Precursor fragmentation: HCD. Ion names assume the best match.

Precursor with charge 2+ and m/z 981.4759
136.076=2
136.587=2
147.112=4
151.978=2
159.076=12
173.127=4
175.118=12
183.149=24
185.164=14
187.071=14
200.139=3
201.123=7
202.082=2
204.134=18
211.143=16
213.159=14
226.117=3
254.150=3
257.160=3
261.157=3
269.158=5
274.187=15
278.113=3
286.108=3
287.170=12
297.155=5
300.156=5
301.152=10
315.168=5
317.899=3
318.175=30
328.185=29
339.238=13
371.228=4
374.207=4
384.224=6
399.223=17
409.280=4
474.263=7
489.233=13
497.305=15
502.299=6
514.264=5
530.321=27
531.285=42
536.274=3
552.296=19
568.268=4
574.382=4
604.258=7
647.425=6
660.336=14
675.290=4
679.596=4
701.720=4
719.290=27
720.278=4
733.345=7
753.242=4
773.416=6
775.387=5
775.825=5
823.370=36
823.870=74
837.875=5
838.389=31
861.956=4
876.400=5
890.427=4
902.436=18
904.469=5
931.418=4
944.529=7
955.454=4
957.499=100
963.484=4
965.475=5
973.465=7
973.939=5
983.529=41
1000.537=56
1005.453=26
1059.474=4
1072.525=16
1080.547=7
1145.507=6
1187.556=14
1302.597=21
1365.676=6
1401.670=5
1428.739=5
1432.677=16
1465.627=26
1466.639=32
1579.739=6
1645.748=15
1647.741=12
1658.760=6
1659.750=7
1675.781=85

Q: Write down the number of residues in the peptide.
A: Its length is 19 residues.

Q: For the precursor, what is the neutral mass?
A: With 1.00728 as the proton mass, (m/z − 1.00728) × 2 = 1960.937 Da.

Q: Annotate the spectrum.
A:
147.112 y1
204.134 y2
318.175 y3
474.263 y5
531.285 y6
660.336 y7
773.416 y8
957.499 y10
1072.525 y11
1187.556 y12
1465.627 y14
1675.781 y16
838.389 y16^2+
902.436 y17^2+
159.076 b2
287.170 b3
384.224 b4
497.305 b5
775.387 b7
890.427 b8
1005.453 b9
1302.597 b12
301.152 y3-NH3
514.264 y6-NH3
1658.760 y16-NH3
269.158 b3-H2O
173.127 internal SL-CO
183.149 internal PI-CO
187.071 internal EG
200.139 internal AK
201.123 internal SL
211.143 internal PI
300.156 internal LEG
339.238 internal KPI
374.207 internal PIY
489.233 internal PIYD
502.299 internal KPIY
604.258 internal PIYDD
719.290 internal PIYDDD
136.076 Y immonium
1466.639 y14 isotope
1659.750 y16-NH3 isotope

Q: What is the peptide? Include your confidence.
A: SAKPIYDDDPSLEGGVNGK 99%